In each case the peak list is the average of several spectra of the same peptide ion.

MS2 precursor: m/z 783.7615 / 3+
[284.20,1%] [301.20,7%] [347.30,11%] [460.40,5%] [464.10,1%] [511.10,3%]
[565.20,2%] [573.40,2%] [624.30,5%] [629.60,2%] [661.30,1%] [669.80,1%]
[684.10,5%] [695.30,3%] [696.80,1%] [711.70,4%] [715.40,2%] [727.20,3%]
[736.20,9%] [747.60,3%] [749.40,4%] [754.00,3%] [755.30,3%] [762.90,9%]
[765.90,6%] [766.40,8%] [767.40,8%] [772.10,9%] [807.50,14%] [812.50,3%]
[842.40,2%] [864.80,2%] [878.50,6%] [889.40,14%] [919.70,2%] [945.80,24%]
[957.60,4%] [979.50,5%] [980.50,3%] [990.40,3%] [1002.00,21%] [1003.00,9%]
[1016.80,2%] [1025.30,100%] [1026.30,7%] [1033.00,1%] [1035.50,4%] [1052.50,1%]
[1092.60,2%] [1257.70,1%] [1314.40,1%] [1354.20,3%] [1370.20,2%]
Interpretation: NGEPIIAATQDFITAAYLLSLK
Assignment confidence: firm
Molecular formula: C108H173N25O33; Theoretical neutral mass: 2348.2628 Da; Share of listed intensity explained: 73%; Order not shown by the fragments: N1-E3, P4-I5, T9-F12, A16-Y17, S20-K22
Assigned peaks:
* 301.20 = b3
* 347.30 = y3
* 460.40 = y4
* 511.10 = b5
* 573.40 = y5
* 624.30 = b6
* 695.30 = b7
* 736.20 = b14(2+) or y6
* 749.40 = b8-NH3
* 762.90 = b15-H2O(2+)
* 766.40 = b8
* 772.10 = b15(2+)
* 807.50 = y7
* 878.50 = y8
* 889.40 = b17(2+)
* 945.80 = b18(2+)
* 979.50 = y9
* 980.50 = y9 M+1
* 1002.00 = b19(2+)
* 1025.30 = y19(2+)
* 1257.70 = b12

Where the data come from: Source organism: Schizosaccharomyces pombe. Fragment ions were generated by CID. Low-resolution MS/MS; allow 0.5 m/z on fragment masses.